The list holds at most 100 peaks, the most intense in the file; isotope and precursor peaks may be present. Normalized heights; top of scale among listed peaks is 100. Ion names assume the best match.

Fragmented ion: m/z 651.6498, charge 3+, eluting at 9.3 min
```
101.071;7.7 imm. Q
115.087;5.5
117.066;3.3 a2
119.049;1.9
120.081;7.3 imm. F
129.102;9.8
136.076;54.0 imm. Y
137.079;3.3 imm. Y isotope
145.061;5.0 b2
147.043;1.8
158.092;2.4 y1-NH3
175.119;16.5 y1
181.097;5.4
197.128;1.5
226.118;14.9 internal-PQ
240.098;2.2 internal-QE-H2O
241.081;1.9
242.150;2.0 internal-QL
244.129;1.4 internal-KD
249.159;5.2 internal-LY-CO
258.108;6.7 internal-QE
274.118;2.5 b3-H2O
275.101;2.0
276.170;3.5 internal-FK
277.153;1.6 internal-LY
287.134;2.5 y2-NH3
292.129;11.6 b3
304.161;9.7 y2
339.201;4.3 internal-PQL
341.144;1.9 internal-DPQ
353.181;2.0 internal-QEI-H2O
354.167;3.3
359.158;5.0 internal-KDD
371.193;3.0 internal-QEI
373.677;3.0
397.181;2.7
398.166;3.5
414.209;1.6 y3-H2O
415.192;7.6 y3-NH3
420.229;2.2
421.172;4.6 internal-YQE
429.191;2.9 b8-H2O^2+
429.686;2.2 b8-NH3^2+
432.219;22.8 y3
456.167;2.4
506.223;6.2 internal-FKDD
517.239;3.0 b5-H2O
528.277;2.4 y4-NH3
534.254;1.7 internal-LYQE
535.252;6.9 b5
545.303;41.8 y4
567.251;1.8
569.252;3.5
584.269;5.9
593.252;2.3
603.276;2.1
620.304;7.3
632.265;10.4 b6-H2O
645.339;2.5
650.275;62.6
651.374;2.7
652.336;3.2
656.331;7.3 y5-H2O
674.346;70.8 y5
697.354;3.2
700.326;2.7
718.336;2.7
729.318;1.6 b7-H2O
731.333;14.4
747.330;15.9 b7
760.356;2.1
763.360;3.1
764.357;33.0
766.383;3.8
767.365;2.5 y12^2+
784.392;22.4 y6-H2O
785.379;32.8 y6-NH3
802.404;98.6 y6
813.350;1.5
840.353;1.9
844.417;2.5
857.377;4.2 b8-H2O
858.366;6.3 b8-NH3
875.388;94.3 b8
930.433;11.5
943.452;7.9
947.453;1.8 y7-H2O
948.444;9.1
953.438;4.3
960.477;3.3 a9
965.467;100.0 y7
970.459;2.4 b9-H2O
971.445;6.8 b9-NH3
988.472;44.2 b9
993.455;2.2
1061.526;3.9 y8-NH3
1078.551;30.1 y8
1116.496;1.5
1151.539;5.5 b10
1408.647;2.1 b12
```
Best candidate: GSFKDDPQLYQEIQER, probability 0.98
Formula: C85H129N23O30 | Calculated monoisotopic mass: 1951.9276 Da | Error: +0.0 ppm | Matched intensity: 77% | Bond coverage: 13 of 15 | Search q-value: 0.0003 | Measured neutral mass: 1951.928 Da

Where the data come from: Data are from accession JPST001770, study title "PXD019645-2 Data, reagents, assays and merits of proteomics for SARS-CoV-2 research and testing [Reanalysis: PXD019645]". Proteins were subjected to digestion with trypsin. Note that the instrument was Orbitrap Fusion Lumos.